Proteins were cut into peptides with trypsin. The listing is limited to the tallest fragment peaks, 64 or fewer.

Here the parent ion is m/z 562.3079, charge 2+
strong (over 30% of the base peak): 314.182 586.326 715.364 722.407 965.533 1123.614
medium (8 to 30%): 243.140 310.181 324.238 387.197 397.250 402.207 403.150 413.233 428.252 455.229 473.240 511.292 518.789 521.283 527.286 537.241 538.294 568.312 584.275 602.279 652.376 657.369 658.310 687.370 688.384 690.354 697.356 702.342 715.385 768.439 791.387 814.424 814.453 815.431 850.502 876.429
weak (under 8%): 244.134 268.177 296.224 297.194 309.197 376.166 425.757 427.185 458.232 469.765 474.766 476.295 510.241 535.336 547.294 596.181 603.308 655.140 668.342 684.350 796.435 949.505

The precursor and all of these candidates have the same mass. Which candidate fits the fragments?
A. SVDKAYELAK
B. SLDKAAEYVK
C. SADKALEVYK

Best fit: C
Matched b and y ion counts: 1 for A, 4 for B and 11 for C.

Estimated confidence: confident, 99%
Fragment assignments: y2 (310.181), y7++ (425.757), internal DKAL (428.252), b5-H2O (455.229), b5 (473.240), y9++ (518.789), y4 (538.294), b6-H2O (568.312), b6 (586.326), a7 (687.370), b7-H2O (697.356), b7 (715.364), y6 (722.407), b8-H2O (796.435), b8 (814.424), y7 (850.502), y8 (965.533)